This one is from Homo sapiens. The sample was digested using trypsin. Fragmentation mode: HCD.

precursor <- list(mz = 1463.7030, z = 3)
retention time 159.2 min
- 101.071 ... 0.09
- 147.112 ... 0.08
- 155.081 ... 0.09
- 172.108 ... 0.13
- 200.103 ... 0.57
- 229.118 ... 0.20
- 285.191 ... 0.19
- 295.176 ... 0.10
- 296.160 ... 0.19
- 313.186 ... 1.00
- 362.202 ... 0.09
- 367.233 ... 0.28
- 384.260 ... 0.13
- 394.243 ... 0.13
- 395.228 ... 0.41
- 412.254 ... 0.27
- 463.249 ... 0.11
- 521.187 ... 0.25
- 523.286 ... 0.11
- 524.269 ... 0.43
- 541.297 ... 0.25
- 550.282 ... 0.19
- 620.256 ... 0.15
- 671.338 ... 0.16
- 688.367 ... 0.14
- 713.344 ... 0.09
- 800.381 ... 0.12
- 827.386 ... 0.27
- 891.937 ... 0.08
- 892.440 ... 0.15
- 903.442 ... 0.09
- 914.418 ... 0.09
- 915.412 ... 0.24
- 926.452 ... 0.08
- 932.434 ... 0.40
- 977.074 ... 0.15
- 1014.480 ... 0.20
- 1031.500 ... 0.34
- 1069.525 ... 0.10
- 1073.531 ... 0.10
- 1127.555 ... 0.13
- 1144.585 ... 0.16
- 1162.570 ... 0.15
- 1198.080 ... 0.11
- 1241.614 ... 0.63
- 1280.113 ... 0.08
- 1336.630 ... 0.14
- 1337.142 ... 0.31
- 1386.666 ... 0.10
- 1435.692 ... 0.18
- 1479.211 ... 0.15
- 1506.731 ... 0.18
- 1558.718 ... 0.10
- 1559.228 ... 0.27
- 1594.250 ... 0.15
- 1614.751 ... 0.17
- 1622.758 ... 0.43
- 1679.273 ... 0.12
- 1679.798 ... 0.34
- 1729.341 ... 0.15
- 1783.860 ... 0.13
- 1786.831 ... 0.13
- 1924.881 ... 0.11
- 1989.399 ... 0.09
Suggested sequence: QALVEFEDVLGAC[Carbamidomethyl]NAVNYAADNQIYIAGHPAFVNYSTSQK as its M+1 isotope, probability 0.40; alternatively QALVEFEDVLGAC[Carbamidomethyl]NAVN[Deamidated]YAADNQIYIAGHPAFVNYSTSQK, probability 0.35; alternatively QALVEFEDVLGAC[Carbamidomethyl]N[Deamidated]AVNYAADNQIYIAGHPAFVNYSTSQK, probability 0.10
Protein match: Heterogeneous nuclear ribonucleoprotein L (HNRNPL, P14866) | Position in protein: 139-178 | Taxon: Homo sapiens
Assigned peaks (top candidate): 147.112 (y1) | 362.202 (y3) | 463.249 (y4) | 550.282 (y5) | 713.344 (y6) | 827.386 (y7) | 926.452 (y8) | 1073.531 (y9) | 1241.614 (y11) | 1435.692 (y13) | 1506.731 (y14) | 891.937 (y16^2) | 1069.525 (y19^2) | 1162.570 (y21^2) | 1198.080 (y22^2) | 1336.630 (y24^2) | 1558.718 (y28^2) | 1594.250 (y29^2) | 200.103 (b2) | 313.186 (b3) | 412.254 (b4) | 541.297 (b5) | 688.367 (b6) | 932.434 (b8) | 1031.500 (b9) | 1144.585 (b10) | 1622.758 (b30^2) | 295.176 (b3-H2O) | 296.160 (b3-NH3) | 394.243 (b4-H2O) | 395.228 (b4-NH3) | 523.286 (b5-H2O) | 524.269 (b5-NH3) | 671.338 (b6-NH3) | 800.381 (b7-NH3) | 914.418 (b8-H2O) | 915.412 (b8-NH3) | 1014.480 (b9-NH3) | 1127.555 (b10-NH3) | 101.071 (a1) | 172.108 (a2) | 285.191 (a3) | 384.260 (a4) | 229.118 (int VE) | 521.187 (int EFED) | 892.440 (y16^2 isotope) | 1337.142 (y24^2 isotope) | 1559.228 (y28^2 isotope)